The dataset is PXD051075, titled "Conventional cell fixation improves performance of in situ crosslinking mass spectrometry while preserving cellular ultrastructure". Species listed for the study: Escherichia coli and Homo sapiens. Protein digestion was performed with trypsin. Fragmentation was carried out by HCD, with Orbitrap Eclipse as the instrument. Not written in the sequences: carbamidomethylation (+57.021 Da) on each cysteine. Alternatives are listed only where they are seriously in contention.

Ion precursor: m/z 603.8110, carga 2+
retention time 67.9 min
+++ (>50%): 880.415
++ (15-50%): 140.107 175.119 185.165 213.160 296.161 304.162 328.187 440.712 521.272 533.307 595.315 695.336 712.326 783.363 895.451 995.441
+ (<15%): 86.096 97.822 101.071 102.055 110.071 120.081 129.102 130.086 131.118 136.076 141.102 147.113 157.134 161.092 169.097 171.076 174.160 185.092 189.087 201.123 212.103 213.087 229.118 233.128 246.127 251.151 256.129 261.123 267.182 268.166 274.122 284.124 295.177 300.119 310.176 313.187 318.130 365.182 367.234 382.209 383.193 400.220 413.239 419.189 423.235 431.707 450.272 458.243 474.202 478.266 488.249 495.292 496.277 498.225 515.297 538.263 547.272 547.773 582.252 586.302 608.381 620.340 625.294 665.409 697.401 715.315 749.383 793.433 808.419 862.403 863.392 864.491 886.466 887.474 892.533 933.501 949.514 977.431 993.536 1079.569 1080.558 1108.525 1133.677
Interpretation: LCK[Propionyl]EVPNYK
How sure: 0.90
Alternative assignments: none
Molecular formula: C54H87N13O16S
Matched intensity: 26%
Protein match: Small ribosomal subunit protein eS25 (RPS25, P62851)
Residues: 58-66
Protein's organism: Homo sapiens
Measured neutral mass: 1205.607 Da
Labelled peaks:
ion	m/z
b(7)-17	880.415
b(7)-17^2	440.712
y(4)	521.272
y(1)-18	129.102
immonium Y	136.076
immonium L/I	86.096
y(7)	933.501
y(8)-18^2	538.263
y(1)	147.113
y(2)	310.176
y(6)	749.383
y(5)	620.340
b(2)	274.122
y(8)^2 M+1	547.773
y(8)^2	547.272
immonium E	102.055
internal CK[Propionyl]E	474.202
b(3)	458.243
y(1)-17	130.086
internal K[Propionyl]EV	413.239
a(2)	246.127